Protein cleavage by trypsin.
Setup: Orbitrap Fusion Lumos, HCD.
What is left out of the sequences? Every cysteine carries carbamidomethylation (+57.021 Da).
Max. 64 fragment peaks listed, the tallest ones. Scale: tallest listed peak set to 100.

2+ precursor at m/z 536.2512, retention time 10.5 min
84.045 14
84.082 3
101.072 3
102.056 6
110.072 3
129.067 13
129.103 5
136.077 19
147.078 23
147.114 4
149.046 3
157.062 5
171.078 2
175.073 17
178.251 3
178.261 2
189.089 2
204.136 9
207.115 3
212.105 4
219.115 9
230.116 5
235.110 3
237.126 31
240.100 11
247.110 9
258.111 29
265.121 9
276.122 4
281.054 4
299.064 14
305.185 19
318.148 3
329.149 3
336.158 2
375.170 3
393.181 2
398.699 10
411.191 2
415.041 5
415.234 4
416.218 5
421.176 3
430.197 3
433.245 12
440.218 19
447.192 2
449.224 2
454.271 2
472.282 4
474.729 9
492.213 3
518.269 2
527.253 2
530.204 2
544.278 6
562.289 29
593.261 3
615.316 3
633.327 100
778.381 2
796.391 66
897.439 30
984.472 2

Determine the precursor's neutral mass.
1070.488 Da [(m/z − 1.00728) × 2].

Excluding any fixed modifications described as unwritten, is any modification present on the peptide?
No reportable modification.

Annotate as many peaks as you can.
[(147.11, "y1 +K"), (204.14, "y2 +G"), (305.19, "y3 +T"), (433.25, "y4 +Q"), (562.29, "y5 +E"), (633.33, "y6 +A"), (796.39, "y7 +Y"), (398.70, "y7^2"), (897.44, "y8 +T"), (449.22, "y8^2"), (984.47, "y9 +S"), (175.07, "b2 +SS"), (276.12, "b3 +T"), (129.10, "y1-H2O"), (415.23, "y4-H2O"), (416.22, "y4-NH3"), (544.28, "y5-H2O"), (615.32, "y6-H2O"), (778.38, "y7-H2O"), (440.22, "y8-H2O^2"), (157.06, "b2-H2O"), (258.11, "b3-H2O"), (421.18, "b4-H2O"), (492.21, "b5-H2O"), (147.08, "a2"), (527.25, "precursor-H2O^2"), (171.08, "int(ST-H2O)"), (189.09, "int(ST)"), (207.12, "int(YA-CO)"), (212.11, "int(QT-H2O)"), (230.12, "int(QT)"), (235.11, "int(YA)"), (237.13, "int(TY-CO)"), (247.11, "int(TY-H2O)"), (265.12, "int(TY)"), (318.15, "int(TYA-H2O)"), (329.15, "int(AEQ)"), (336.16, "int(TYA)"), (430.20, "int(AEQT)"), (84.05, "imm E-H2O"), (84.08, "imm K-NH3"), (101.07, "imm Q"), (102.06, "imm E"), (136.08, "imm Y")]

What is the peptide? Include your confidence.
SSTYAEQTGK, confident

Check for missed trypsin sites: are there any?
Missed cleavages: none.

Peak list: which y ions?
y1, y2, y3, y4, y5, y6, y7, y8 and y9.

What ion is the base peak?
Ion y6 is the peak at m/z 633.327: the last 6 residues (AEQTGK), charge 1+.